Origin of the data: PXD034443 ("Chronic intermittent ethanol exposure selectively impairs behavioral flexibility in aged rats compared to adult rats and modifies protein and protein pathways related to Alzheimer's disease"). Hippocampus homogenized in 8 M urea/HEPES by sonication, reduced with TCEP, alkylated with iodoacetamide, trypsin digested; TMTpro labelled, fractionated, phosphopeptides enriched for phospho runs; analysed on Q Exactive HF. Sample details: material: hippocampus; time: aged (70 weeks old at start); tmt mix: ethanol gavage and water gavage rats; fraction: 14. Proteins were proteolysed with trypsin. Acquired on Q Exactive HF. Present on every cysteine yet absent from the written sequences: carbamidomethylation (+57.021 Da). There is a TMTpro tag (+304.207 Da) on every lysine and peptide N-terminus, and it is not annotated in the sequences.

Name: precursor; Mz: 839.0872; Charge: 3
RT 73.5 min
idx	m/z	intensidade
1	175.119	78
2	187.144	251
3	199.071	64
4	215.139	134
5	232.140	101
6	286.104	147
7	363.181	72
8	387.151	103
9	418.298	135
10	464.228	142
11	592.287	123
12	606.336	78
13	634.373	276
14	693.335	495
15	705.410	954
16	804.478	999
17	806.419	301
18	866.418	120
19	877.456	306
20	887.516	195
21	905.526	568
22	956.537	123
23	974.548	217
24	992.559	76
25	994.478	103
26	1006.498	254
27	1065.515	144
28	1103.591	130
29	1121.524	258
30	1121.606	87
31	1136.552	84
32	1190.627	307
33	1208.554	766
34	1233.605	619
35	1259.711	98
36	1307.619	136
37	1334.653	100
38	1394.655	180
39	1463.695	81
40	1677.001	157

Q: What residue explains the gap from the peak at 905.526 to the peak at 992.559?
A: The interval measures 87.033 and matches serine (S), residue mass 87.032.

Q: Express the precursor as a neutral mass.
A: (m/z − 1.00728) × 3 = 2514.240 Da.

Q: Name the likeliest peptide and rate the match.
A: LSEAVTSESVSDEAITQTMGR [99%]

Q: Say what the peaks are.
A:
- 175.119: y1
- 187.144: int. IT-CO
- 215.139: int. IT
- 232.140: y2
- 363.181: y3
- 418.298: b1
- 464.228: y4
- 592.287: y5
- 634.373: b3
- 693.335: y6
- 705.410: b4
- 804.478: b5
- 806.419: y7
- 877.456: y8
- 887.516: b6-H2O
- 905.526: b6
- 974.548: b7-H2O
- 992.559: b7
- 1006.498: y9
- 1103.591: b8-H2O
- 1121.524: y10
- 1121.606: b8
- 1190.627: b9-H2O
- 1208.554: y11
- 1307.619: y12
- 1394.655: y13

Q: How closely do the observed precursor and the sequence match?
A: The error is -1.8 ppm, given a calculated m/z of 839.0887.